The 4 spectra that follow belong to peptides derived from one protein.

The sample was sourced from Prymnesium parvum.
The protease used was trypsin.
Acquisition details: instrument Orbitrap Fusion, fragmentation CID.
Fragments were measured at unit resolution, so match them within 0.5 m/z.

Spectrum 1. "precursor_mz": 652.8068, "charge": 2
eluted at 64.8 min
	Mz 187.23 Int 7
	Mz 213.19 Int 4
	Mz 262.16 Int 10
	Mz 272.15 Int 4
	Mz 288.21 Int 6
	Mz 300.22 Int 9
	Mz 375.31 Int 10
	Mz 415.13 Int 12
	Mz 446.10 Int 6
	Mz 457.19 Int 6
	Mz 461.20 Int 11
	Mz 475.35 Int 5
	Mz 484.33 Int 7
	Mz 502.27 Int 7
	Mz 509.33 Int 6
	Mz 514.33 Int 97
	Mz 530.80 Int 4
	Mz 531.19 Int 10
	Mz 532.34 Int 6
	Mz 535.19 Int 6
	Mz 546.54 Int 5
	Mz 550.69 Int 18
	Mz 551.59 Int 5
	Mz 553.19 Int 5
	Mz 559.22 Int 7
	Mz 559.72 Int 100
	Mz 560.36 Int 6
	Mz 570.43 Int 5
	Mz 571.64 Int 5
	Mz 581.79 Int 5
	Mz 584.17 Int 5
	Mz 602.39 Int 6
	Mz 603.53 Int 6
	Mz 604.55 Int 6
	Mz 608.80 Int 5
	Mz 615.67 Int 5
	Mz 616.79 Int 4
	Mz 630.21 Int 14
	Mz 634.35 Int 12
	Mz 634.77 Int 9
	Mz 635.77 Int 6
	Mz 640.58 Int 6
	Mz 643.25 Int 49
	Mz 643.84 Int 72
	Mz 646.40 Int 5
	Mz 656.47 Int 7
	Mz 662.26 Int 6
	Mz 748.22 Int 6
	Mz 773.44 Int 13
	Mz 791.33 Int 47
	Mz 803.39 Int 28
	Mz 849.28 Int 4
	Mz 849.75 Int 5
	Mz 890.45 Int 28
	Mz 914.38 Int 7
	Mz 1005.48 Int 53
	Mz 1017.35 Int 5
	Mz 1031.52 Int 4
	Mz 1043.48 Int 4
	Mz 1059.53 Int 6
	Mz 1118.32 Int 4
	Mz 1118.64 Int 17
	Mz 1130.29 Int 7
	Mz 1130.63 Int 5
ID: SVLDSC[Carbamidomethyl]EPELR, secure
Ion assignments:
- b2, 187.23
- a3, 272.15
- y2, 288.21
- b3, 300.22
- b4, 415.13
- b5-H2O, 484.33
- b5, 502.27
- y4, 514.33
- y9-H2O++, 550.69
- y9++, 559.72
- a6, 634.35
- y5, 643.25
- p-H2O++, 643.84
- b6, 662.26
- b7-H2O, 773.44
- b7, 791.33
- y6, 803.39
- y7, 890.45
- y8, 1005.48
- b9, 1017.35
- y9, 1118.64
- b10, 1130.63

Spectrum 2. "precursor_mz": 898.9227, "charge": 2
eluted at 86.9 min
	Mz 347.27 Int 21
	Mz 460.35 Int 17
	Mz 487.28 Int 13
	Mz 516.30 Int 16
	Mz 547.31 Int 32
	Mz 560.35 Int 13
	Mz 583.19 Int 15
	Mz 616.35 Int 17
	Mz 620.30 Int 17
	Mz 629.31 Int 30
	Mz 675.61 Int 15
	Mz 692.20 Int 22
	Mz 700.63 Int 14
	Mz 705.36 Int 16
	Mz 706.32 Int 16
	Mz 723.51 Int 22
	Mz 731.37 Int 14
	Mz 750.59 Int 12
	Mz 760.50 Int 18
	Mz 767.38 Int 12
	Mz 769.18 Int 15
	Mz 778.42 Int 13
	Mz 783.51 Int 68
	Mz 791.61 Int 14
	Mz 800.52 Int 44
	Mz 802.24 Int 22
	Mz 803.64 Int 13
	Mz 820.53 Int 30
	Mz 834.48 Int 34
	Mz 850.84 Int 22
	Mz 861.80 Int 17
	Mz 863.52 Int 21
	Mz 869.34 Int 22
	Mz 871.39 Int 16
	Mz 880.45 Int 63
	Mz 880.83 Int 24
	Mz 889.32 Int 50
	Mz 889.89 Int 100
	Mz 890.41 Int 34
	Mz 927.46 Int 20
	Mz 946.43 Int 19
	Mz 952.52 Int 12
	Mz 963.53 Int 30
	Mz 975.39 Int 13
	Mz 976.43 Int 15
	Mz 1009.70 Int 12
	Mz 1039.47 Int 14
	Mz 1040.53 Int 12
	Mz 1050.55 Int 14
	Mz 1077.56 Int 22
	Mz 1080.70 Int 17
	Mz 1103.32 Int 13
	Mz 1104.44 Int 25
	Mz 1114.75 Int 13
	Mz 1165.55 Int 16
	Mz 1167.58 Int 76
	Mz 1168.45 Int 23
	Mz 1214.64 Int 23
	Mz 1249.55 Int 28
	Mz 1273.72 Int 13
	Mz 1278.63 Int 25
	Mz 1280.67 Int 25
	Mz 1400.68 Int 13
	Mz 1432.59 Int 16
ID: [Gln->pyro-Glu]-QADVWNHDTIDTASLK, secure
Ion assignments:
- y3, 347.27
- b5, 583.19
- y6-H2O, 616.35
- y13++, 750.59
- b7, 834.48
- p-H2O++, 889.89
- y9-NH3, 946.43
- y9, 963.53
- b9, 1050.55
- y11, 1214.64
- b11, 1278.63
- y12, 1400.68
- b13-H2O, 1432.59

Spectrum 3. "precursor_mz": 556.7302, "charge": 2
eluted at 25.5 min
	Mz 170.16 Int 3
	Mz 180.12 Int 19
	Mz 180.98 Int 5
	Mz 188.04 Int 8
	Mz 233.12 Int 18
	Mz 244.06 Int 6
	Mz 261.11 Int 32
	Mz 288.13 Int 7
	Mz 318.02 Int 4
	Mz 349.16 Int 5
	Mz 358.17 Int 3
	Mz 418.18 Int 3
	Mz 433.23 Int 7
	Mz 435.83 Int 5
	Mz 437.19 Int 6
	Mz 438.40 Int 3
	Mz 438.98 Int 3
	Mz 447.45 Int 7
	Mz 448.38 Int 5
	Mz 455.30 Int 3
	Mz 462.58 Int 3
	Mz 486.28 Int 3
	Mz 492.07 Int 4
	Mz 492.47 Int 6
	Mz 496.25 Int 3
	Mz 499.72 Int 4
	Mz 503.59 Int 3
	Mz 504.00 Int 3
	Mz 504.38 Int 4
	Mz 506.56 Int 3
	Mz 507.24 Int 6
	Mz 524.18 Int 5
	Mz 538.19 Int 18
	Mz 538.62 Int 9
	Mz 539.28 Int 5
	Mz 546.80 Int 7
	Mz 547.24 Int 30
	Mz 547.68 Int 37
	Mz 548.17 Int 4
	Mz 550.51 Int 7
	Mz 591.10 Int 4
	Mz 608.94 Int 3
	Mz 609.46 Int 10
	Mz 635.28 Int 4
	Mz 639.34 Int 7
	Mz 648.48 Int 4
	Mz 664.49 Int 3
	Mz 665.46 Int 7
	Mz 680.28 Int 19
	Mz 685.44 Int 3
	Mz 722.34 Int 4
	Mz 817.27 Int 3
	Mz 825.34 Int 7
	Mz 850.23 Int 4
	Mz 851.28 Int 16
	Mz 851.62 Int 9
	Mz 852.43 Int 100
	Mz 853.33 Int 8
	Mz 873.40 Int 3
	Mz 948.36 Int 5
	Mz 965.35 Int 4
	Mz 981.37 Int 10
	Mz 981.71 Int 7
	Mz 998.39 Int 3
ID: MEGDAMETTK, secure
Ion assignments:
- a2, 233.12
- b2, 261.11
- b3, 318.02
- y3, 349.16
- b4, 433.23
- b5-H2O, 486.28
- b5, 504.38
- p-H2O++, 547.68
- y5, 609.46
- b6, 635.28
- y6, 680.28
- y8, 852.43
- y8 iso1, 853.33
- b9-H2O, 948.36
- y9, 981.37

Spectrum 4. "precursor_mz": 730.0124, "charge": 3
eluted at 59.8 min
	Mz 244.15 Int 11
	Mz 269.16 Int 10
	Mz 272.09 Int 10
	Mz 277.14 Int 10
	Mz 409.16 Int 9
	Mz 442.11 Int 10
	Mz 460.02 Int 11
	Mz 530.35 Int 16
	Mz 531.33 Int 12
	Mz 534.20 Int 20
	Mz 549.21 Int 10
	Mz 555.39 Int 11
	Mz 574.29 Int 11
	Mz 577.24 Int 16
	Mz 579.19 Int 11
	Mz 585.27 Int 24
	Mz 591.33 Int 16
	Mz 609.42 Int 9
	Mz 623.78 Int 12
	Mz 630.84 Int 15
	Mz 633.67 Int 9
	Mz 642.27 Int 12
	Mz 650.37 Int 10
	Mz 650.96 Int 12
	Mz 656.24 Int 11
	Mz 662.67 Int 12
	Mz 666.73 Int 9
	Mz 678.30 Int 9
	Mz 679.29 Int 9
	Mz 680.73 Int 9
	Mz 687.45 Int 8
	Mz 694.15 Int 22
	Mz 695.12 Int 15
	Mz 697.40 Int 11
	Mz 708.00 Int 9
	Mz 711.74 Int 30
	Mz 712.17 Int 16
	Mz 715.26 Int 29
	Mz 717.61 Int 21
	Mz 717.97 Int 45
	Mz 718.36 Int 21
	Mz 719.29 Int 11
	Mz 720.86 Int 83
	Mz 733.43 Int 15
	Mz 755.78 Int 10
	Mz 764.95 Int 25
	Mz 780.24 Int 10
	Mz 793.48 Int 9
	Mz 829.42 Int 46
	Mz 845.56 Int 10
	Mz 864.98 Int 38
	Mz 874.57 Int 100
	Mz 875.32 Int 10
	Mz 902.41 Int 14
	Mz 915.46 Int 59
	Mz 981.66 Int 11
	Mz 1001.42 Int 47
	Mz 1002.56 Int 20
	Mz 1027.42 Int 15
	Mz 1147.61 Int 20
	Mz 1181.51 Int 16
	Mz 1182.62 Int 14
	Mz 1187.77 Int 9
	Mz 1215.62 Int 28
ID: ADGDTAEVELQHSGQTITTSK, secure
Ion assignments:
- b3, 244.15
- b5-H2O, 442.11
- b5, 460.02
- y10++, 530.35
- y5, 549.21
- y16+++, 577.24
- y6, 650.37
- y12++, 650.96
- y13++, 715.26
- y14++, 764.95
- y15++, 829.42
- y16++, 864.98
- y17++, 915.46
- b10 or y19++, 1001.42
- y11, 1187.77

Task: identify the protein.
Myosin motor domain-containing protein (AB1Y20_003988, A0AB34J8H1).